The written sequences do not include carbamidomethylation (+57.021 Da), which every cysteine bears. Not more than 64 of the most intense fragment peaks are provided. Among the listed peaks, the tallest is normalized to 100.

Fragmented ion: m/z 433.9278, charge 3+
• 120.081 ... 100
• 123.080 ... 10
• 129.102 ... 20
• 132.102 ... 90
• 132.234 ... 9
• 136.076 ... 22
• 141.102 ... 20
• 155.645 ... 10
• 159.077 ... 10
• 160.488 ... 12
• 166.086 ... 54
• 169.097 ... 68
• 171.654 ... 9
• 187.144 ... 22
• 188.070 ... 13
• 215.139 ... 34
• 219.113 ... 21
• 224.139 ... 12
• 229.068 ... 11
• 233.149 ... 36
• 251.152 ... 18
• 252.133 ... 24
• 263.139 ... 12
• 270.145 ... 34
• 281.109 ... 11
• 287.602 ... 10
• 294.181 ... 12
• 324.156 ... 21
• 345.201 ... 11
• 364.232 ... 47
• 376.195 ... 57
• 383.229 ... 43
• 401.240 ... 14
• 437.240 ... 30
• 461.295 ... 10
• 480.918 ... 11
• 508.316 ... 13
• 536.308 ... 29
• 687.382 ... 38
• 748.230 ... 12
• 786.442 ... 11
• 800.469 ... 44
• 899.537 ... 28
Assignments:
m/z 132.102: y1
m/z 233.149: y2
m/z 401.240: y4
m/z 251.152: b2
m/z 364.232: b3
m/z 687.382: b6
m/z 800.469: b7
m/z 899.537: b8
m/z 215.139: y2-H2O
m/z 383.229: y4-H2O
m/z 252.133: int PAT-H2O
m/z 270.145: int PAT
m/z 324.156: int PPE
m/z 437.240: int LPPE
m/z 536.308: int PPEIV
Best candidate: LHLPPEIVPATL
Match confidence: 99%
Mods: none
Chemical formula: C62H102N14O16
Calculated monoisotopic mass: 1298.7598 Da
Precursor neutral mass: 1298.762 Da

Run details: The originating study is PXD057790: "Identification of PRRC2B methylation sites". Sample source (organism): Homo sapiens. Sample conditions: strain: HEK 293T; extract: chymotrypsin digest. Digestion: chymotrypsin. Measured on Q Exactive (HCD).